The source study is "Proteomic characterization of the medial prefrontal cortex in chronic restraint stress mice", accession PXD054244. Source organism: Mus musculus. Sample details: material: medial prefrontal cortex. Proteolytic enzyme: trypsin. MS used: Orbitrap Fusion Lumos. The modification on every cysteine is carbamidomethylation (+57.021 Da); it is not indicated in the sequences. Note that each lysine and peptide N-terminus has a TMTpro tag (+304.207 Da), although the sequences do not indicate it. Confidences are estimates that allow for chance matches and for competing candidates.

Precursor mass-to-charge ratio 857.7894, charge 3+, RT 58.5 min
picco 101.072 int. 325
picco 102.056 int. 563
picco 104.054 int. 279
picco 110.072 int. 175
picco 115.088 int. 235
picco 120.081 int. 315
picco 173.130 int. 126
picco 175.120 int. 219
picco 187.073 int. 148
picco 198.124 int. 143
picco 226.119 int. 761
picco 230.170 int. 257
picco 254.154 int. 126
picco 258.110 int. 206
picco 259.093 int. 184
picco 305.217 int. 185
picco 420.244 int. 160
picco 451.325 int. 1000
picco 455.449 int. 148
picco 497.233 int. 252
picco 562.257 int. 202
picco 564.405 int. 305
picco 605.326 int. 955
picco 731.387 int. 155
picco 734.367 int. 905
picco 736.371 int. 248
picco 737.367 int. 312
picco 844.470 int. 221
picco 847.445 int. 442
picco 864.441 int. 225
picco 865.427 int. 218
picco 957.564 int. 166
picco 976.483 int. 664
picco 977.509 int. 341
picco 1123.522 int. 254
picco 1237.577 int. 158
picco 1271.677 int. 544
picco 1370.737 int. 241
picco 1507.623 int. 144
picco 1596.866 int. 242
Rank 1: DGQELEPQVGEQLLQLWER
Posterior probability: 99%
Also possible: none
Chemical formula: C107[13C]7H180N28[15N]2O37; Precursor error: +6.3 ppm; Bonds covered: 11 of 18; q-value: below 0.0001; Source protein: 3'-5' RNA helicase YTHDC2 (Ythdc2, B2RR83); Measured neutral mass: 2570.346 Da; Residues whose order the peaks leave open: G2-Q3, P7-Q8, G10-Q12, Q15-E18
Identified fragments: 175.120: y1 +R, 731.387: y5, 844.470: y6 +L, 957.564: y7 +L, 1271.677: y10 +GEQ, 1370.737: y11 +V, 420.244: b1 +D, 605.326: b3 +GQ, 734.367: b4 +E, 847.445: b5 +L, 976.483: b6 +E, 101.072: imm. Q, 102.056: imm. E, 305.217: tag ion